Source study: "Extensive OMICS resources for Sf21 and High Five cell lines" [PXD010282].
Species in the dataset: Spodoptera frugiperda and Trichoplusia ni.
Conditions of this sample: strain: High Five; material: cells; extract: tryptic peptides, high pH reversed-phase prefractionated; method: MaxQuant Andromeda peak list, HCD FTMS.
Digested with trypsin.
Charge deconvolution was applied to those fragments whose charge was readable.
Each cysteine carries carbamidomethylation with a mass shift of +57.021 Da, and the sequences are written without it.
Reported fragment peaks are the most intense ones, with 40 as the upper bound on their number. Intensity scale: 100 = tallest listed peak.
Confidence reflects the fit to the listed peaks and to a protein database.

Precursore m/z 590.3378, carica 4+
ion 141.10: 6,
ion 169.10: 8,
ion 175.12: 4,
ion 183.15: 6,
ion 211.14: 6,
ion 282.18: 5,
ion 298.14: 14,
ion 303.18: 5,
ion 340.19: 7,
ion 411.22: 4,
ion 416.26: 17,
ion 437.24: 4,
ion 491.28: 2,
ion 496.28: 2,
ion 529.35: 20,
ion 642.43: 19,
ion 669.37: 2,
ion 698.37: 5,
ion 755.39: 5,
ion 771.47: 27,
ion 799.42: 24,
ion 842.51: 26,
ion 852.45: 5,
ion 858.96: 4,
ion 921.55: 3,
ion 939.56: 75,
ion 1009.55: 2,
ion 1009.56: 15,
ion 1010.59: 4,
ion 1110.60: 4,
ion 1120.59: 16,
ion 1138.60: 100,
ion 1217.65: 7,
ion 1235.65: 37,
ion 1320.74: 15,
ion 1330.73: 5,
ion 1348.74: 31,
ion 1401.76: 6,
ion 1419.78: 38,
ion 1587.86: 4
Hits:
- RYGLAHTPLEPLAPAELLLQR (confident)
PTMs: none
Molecular formula: C108H176N30O29
Theoretical neutral mass: 2357.3219 Da
Precursor mass error: +0.1 ppm
Intensity explained: 96%
Bond coverage: 14 of 20
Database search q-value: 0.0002
Protein match: Uncharacterized protein LOC113493393 (LOC113493393, A0A7E5VFT7)
Organism: Trichoplusia ni
Measured neutral mass: 2357.322 Da
Order not shown by the fragments: R1-H6, P8-L9
Explained peaks: b10 at 1138.60 | y8 at 939.56 | b13 at 1419.78 | b11 at 1235.65 | b12 at 1348.74 | y6 at 771.47 | y7 at 842.51 | b7 at 799.42 | y4 at 529.35 | y5 at 642.43 | y3 at 416.26 | b10-H2O at 1120.59 | a12 at 1320.74 | b9 at 1009.56 | int PAE at 298.14 | int AP at 169.10 | int PLE at 340.19 | b11-H2O at 1217.65 | int PL at 211.14 | int PL-CO at 183.15 | b13-H2O at 1401.76 | int AP-CO at 141.10 | b6 at 698.37 | int PLA at 282.18 | y2 at 303.18 | b12-H2O at 1330.73 | int EPLA at 411.22 | b16 2+ at 858.96 | int PLEP at 437.24 | a10 at 1110.60 | b15 at 1587.86 | y1 at 175.12 | y8-H2O at 921.55 | b9-H2O 2+ at 496.28